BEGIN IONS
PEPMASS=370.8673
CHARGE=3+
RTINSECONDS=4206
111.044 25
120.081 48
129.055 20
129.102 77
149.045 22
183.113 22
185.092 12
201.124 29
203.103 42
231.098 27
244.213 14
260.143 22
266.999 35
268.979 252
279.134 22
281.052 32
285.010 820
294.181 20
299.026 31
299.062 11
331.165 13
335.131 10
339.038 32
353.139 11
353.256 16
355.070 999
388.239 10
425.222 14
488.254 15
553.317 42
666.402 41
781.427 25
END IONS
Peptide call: TEVDIKMKF (prob. 90%)
Elemental formula: C50H83N11O15S
Theoretical neutral mass: 1109.5791 Da
Mass error: +0.9 ppm
Share of listed intensity explained: 9%
Bond coverage: 6 of 8
Protein: Sterile alpha motif domain-containing protein 9-like (SAMD9L, Q8IVG5)
Position in protein: 209-217
Species: Homo sapiens
Stretches of unproven order: T1-E2, K8-F9
Ions assigned: y2 294.181 | y3 425.222 | y4 553.317 | y5 666.402 | y6 781.427 | b2 231.098 | a2 203.103 | imm. F 120.081

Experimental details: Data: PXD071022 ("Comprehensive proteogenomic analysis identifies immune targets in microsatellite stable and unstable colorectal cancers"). Biological source: Homo sapiens. Conditions of this sample: material: primary tumor tissue (large intestine); clinical group: colorectal adenocarcinoma; extract: HLA class I peptides (W6/32 immunoprecipitation). Protease: none. The data come from Orbitrap Ascend.